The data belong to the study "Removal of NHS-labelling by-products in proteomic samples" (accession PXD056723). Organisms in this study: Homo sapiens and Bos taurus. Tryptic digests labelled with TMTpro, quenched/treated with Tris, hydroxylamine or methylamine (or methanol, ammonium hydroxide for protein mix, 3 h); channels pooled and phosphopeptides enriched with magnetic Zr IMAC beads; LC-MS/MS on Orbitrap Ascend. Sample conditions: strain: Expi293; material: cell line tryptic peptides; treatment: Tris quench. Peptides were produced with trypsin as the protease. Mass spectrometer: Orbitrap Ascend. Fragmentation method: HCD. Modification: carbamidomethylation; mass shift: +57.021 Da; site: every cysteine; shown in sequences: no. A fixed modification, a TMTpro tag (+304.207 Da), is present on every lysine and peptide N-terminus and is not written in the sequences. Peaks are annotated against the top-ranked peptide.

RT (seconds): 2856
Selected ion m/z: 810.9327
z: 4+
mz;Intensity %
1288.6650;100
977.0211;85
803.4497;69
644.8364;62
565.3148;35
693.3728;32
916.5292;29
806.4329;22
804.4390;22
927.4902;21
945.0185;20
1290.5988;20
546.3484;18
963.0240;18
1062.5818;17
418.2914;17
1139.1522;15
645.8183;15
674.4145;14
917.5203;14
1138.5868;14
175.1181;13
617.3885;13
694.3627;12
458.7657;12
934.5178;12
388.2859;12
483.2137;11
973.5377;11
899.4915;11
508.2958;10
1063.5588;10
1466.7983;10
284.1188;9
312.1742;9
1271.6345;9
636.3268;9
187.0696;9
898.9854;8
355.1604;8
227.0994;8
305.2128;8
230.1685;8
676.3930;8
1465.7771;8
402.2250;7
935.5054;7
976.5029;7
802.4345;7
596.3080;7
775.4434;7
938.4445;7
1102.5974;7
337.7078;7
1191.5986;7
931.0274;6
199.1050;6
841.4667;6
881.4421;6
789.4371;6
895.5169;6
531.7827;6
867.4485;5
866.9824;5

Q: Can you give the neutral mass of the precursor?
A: Result 3239.702 Da; calc: (m/z − 1.00728) × 4.

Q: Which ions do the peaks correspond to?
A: 175.1181 -> y1 +R, 312.1742 -> y2 +H, 508.2958 -> y4 +PV, 565.3148 -> y5 +G, 693.3728 -> y6 +Q, 934.5178 -> y8 +QL, 1062.5818 -> y10 +GA, 531.7827 -> y10++, 1191.5986 -> y11 +E, 596.3080 -> y11++, 1288.6650 -> y12 +P, 644.8364 -> y12++, 694.3627 -> y13++ +V, 418.2914 -> b1 +I, 546.3484 -> b2 +Q, 617.3885 -> b3 +A, 674.4145 -> b4 +G, 803.4497 -> b5 +E, 916.5292 -> b6 +I, 973.5377 -> b7 +G, 1102.5974 -> b8 +E, 841.4667 -> b10++ +M[+15.9949]K, 898.9854 -> b11++ +D, 927.4902 -> b12++ +G, 977.0211 -> b13++ +V, 789.4371 -> y7-NH3, 1271.6345 -> y12-NH3, 636.3268 -> y12-NH3++, 899.4915 -> b6-NH3, 806.4329 -> p-H2O++++, 187.0696 -> int. GE, 199.1050 -> int. PE-CO, 227.0994 -> int. PE, 284.1188 -> int. PEG, 355.1604 -> int. PEGA, 483.2137 -> int. PEGAQ, 305.2128 -> cleaved tag

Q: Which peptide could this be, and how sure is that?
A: IQAGEIGEM[+15.9949]KDGVPEGAQLQGPVHR (confidence 99%)

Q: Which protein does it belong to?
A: Y-box-binding protein 3 (YBX3, P16989, Homo sapiens), residues 259 to 283.

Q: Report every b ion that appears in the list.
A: b1, b2, b3, b4, b5, b6, b7, b8, b10, b11, b12 and b13.